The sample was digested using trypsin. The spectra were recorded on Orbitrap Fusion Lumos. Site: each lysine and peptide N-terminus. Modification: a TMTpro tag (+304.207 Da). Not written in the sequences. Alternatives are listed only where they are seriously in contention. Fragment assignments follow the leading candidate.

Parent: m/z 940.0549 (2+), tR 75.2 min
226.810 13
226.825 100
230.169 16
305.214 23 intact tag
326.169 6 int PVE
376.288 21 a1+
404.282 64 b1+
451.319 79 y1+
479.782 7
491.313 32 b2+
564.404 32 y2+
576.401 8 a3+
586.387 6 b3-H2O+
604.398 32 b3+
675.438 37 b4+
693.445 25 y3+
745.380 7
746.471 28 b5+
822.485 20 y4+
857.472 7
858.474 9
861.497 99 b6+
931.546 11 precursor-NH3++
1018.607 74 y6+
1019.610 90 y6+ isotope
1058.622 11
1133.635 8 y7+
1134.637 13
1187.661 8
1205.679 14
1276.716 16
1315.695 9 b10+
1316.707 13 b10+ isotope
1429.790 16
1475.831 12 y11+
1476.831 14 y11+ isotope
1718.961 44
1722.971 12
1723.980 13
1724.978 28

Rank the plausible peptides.
VSLAADPVEEIK
Certainty: almost certain
Lower-ranked matches: none close

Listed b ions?
b1, b2, b3, b4, b5, b6 and b10.

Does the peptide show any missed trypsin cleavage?
Missed sites: 0.